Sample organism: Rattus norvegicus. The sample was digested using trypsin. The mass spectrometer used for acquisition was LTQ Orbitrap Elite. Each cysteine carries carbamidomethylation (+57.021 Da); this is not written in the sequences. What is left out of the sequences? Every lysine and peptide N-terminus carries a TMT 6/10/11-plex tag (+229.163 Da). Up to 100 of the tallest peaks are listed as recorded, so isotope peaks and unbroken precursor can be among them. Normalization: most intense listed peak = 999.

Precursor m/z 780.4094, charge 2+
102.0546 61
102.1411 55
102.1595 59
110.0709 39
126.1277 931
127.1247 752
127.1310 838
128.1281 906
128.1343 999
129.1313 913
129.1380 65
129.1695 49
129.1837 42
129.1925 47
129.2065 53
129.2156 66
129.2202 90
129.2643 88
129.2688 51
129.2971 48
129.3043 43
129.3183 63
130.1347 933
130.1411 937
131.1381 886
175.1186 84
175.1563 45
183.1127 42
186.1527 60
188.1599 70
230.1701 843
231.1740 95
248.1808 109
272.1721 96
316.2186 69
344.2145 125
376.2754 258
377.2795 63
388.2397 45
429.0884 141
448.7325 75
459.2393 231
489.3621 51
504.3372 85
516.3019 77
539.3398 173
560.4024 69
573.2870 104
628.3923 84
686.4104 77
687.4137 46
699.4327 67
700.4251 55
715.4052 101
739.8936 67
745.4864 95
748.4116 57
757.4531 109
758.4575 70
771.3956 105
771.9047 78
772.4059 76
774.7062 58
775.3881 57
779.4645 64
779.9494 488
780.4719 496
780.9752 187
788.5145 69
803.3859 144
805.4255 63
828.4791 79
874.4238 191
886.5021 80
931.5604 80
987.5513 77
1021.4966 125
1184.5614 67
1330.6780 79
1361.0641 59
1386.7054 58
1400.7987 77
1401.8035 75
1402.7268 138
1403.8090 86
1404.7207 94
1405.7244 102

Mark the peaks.
376.28 y1, 539.34 y2, 686.41 y3, 757.45 y4, 886.50 y5, 987.55 y6, 344.21 b1, 459.24 b2, 573.29 b3, 803.39 b5, 874.42 b6, 1021.50 b7, 1184.56 b8, 316.22 a1, 775.39 a5, 771.40 p-H2O++, 102.05 imm E, 126.13 reporter, 127.12 reporter, 127.13 reporter, 128.13 reporter, 128.13 reporter, 129.13 reporter, 129.14 reporter, 130.13 reporter, 130.14 reporter, 131.14 reporter, 377.28 y1 isotope, 687.41 y3 isotope, 758.46 y4 isotope

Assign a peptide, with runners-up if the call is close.
NDNTEAFYK
Confidence: secure, 99%

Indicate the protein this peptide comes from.
DnaJ homolog subfamily C member 3 (Dnajc3, Q9R0T3), residues 219 to 227.